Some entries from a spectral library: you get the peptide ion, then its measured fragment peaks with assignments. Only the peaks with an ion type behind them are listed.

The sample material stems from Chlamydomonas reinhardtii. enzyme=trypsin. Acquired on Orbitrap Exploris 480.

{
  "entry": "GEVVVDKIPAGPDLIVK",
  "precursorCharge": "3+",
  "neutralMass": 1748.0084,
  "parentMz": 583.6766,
  "m_z": [159.077,171.150,187.072,199.144,226.119,244.130,286.140,343.198,357.214,385.208,455.273,456.282,551.284,684.427,741.453,812.490,840.484,909.541,1022.625],
  "RelativeIntensity": [267,182,469,108,137,213,287,120,118,129,131,218,92,67,190,121,89,1000,91],
  "assignment": ["a2","internal VV-CO","b2","internal VV","internal PAG","internal DK","b3","internal VDK","a4","b4","y9^2+","internal VDKI","internal PAGPDL","y6","y7","y8","b8","y9","y10"]
}
Estimated confidence: almost certain, 99%

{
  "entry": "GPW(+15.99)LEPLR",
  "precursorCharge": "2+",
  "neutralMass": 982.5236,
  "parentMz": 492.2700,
  "m_z": [155.082,158.093,175.119,357.156,368.229,385.256,406.227,463.759,496.289,514.299,627.384,811.447,829.458],
  "RelativeIntensity": [163,94,434,128,106,574,66,119,101,532,1000,84,645],
  "assignment": ["b2","y1-NH3","y1","b3","y3-NH3","y3","y6-H2O^2+","y7^2+","y4-H2O","y4","y5","y6-H2O","y6"]
}
Estimated confidence: highly likely, 90%